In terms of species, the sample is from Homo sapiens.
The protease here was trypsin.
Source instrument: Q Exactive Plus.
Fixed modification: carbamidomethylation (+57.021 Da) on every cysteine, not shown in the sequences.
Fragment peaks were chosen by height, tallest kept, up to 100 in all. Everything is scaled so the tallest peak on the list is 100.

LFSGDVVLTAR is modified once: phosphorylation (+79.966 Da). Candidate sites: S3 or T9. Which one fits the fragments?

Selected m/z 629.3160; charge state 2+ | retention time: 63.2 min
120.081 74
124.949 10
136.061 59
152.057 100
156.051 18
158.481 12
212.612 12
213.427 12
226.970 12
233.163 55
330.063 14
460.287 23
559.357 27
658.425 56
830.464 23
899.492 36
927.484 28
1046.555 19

There is a fit between y5 at 559.357, y6 at 658.425 and y8 at 830.464 and S3, and none between y5 at 559.357, y6 at 658.425 and y8 at 830.464 and T9. The modification is on S3: LFS[Phospho]GDVVLTAR.

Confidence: secure, 99%
Matched peaks: {"120.081": "imm(F)", "233.163": "a2", "460.287": "y4", "559.357": "y5", "658.425": "y6", "830.464": "y8", "899.492": "y9-H3PO4", "1046.555": "y10-H3PO4"}